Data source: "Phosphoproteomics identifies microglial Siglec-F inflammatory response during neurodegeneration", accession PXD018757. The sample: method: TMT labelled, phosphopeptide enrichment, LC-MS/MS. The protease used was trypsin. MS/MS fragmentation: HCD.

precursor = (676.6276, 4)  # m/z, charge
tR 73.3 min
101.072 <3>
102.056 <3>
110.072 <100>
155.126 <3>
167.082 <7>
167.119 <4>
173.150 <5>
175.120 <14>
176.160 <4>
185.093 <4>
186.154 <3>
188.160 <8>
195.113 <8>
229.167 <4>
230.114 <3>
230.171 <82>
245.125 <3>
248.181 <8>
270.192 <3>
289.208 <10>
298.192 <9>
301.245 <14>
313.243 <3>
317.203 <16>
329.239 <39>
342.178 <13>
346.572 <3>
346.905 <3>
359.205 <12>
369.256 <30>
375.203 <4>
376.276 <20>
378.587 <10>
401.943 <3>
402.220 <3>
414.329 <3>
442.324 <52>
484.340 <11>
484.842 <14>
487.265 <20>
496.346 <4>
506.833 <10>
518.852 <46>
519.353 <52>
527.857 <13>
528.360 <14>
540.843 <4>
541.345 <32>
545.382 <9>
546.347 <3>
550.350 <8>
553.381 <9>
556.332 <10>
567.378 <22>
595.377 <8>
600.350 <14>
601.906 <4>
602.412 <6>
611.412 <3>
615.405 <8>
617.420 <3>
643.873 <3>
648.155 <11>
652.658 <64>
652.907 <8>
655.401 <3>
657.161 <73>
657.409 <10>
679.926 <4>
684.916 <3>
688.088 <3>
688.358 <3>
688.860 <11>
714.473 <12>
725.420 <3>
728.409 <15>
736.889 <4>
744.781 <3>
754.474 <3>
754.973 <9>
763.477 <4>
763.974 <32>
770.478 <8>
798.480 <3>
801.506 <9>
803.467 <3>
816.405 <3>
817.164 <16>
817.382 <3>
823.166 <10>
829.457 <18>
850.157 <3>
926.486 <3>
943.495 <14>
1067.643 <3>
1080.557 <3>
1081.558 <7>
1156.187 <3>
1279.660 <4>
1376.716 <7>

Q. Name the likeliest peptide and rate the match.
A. {"(tmt)-VIPAK(tmt)S(ph)PPPPTHNTQLGAPSR": "99%"}

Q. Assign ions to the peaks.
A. 110.072 [Imm-H] | 230.171 [whole tag] | 519.353 [b6-H3PO4 2+ isotope] | 442.324 [b2] | 518.852 [b6-H3PO4 2+] | 329.239 [b1] | 567.378 [b7-H3PO4 2+] | 487.265 [y5] | 829.457 [y8] | 728.409 [y7] | 301.245 [a1] | 175.120 [y1] | 600.350 [y6] | 943.495 [y9] | 342.178 [y3-NH3] | 359.205 [y3] | 484.340 [b5 2+] | 763.477 [b11-H3PO4 2+] | 736.889 [y14 2+] | 101.072 [Imm-Q] | 245.125 [y2-NH3] | 803.467 [b11-H2O 2+] | 1080.557 [y10] | 414.329 [a2] | 688.358 [y13 2+]

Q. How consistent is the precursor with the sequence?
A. Expected m/z 676.6241; deviation +5.1 ppm.

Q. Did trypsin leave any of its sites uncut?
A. n = 1; after K5.